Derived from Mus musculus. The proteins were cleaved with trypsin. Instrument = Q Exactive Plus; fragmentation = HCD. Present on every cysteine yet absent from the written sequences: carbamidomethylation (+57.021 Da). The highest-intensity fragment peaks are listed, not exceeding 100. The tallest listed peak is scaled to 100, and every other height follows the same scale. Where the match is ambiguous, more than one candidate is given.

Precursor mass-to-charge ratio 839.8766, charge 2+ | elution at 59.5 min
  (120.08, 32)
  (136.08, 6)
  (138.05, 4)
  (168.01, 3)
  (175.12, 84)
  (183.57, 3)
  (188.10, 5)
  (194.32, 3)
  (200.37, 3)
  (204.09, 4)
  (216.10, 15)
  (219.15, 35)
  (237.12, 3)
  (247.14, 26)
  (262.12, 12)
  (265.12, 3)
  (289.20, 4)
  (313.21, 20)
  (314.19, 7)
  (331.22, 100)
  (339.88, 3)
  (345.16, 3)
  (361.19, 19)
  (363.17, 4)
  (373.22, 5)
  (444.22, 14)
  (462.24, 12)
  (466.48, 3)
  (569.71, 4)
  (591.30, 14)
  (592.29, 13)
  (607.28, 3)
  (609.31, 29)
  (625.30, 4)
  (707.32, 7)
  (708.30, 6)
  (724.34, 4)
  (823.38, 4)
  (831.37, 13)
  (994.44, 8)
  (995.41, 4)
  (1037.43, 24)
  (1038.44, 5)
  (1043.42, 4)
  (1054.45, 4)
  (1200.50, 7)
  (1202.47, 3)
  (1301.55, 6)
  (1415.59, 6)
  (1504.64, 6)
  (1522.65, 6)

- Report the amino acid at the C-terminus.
  It is arginine (R).

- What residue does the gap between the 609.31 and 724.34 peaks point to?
  A gap of 115.03 fits aspartate (D), residue mass 115.03.

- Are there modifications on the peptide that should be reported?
  No, nothing to report.

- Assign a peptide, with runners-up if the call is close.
  VFNTYSNEDYDRR - very strong

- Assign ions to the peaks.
  120.08	immonium F
136.08	immonium Y
175.12	y1
188.10	int NT-CO
216.10	int NT
219.15	a2
247.14	b2
262.12	int FN
265.12	int TY
313.21	y2-H2O
314.19	y2-NH3
331.22	y2
345.16	int FNT-H2O
361.19	b3
363.17	int FNT
444.22	b4-H2O
462.24	b4
591.30	y4-H2O
592.29	y4-NH3
607.28	b5-H2O
609.31	y4
625.30	b5
707.32	y5-NH3
708.30	y11-NH3++
724.34	y5
831.37	parent-NH3++
1037.43	y8-NH3
1054.45	y8
1200.50	y9-NH3
1301.55	y10-NH3
1415.59	y11-NH3
1504.64	b12